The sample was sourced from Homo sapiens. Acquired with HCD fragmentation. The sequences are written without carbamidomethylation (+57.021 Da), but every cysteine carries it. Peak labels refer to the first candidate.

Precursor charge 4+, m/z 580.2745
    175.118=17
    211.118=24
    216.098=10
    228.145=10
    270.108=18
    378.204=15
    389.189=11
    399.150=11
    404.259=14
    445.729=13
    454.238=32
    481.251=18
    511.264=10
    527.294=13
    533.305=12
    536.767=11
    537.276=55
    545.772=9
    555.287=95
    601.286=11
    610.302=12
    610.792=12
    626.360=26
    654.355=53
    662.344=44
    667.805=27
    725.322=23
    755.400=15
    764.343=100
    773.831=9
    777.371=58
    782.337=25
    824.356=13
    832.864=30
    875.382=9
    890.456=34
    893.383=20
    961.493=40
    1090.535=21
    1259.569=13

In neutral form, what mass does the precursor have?
The neutral mass is 2317.069 Da, from (m/z − 1.00728) × 4.

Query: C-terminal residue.
Arginine, i.e. R.

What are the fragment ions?
y_1 = 175.12; y_3 = 404.26; y_4 = 533.31; y_5 = 662.34; y_6 = 777.37; y_6++ = 389.19; y_7 = 890.46; y_7++ = 445.73; y_8 = 961.49; y_8++ = 481.25; y_9 = 1090.54; y_9++ = 545.77; y_11++ = 667.81; y_12++ = 725.32; y_13++ = 782.34; y_14++ = 832.86; b_2 = 228.15; b_4 = 454.24; b_5 = 555.29; b_6 = 654.36; b_7 = 755.40; b_7++ = 378.20; b_16++ = 893.38; y_9-H2O++ = 536.77; y_10-H2O++ = 601.29; y_13-NH3++ = 773.83; y_14-NH3++ = 824.36; b_2-NH3 = 211.12; b_5-H2O = 537.28; a_5 = 527.29; a_6 = 626.36; internal TN = 216.10

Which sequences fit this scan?
1. ARPETVTNDDEEALDEETKR 99%